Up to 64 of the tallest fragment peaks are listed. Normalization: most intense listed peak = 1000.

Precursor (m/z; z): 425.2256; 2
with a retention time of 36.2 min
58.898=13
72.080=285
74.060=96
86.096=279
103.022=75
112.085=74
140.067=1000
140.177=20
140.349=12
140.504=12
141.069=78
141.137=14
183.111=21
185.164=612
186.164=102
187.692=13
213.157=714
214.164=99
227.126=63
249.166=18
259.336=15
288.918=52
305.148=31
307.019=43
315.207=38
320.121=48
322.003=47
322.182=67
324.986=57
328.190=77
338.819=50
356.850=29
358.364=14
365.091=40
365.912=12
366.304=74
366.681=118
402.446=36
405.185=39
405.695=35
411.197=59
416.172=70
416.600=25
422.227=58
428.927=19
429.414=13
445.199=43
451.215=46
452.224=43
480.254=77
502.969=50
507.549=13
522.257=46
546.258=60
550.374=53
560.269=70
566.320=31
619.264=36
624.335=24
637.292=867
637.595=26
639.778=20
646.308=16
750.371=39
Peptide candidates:
1. VIDAEFR (prob. 75%)
Measured neutral mass: 848.437 Da
Ions assigned:
58.898=13 (none)
72.080=285 (Imm-V)
74.060=96 (none)
86.096=279 (Imm-L/I)
103.022=75 (none)
112.085=74 (Imm-R-17)
140.067=1000 (none)
140.177=20 (none)
140.349=12 (none)
140.504=12 (none)
141.069=78 (none)
141.137=14 (none)
183.111=21 (none)
185.164=612 (a2)
186.164=102 (none)
187.692=13 (none)
213.157=714 (b2)
214.164=99 (none)
227.126=63 (none)
249.166=18 (none)
259.336=15 (none)
288.918=52 (none)
305.148=31 (none)
307.019=43 (none)
315.207=38 (none)
320.121=48 (none)
322.003=47 (none)
322.182=67 (y2)
324.986=57 (none)
328.190=77 (b3)
338.819=50 (none)
356.850=29 (none)
358.364=14 (none)
365.091=40 (none)
365.912=12 (none)
366.304=74 (none)
366.681=118 (y6-18^2)
402.446=36 (none)
405.185=39 (none)
405.695=35 (none)
411.197=59 (none)
416.172=70 (none)
416.600=25 (none)
422.227=58 (none)
428.927=19 (none)
429.414=13 (none)
445.199=43 (none)
451.215=46 (none)
452.224=43 (none)
480.254=77 (none)
502.969=50 (none)
507.549=13 (none)
522.257=46 (y4)
546.258=60 (none)
550.374=53 (none)
560.269=70 (none)
566.320=31 (none)
619.264=36 (none)
624.335=24 (none)
637.292=867 (y5)
637.595=26 (none)
639.778=20 (none)
646.308=16 (none)
750.371=39 (y6)

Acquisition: The biological source of the sample is Haloferax mediterranei ATCC 33500. Sample conditions: strain: R-4 (ATCC 33500); material: membrane fraction (detergent micelles); genotype: wild type; treatment: anaerobic with 50 mM nitrate (denitrifying); time: 6 days anaerobic incubation; medium: 20% salt water with 0.5% yeast extract; extract: Triton X-100 solubilised membrane proteins; method: reversed-phase peptide LC, positive ESI QTOF, Auto MS/MS. The protease here was trypsin. Method used for fragmentation: CID.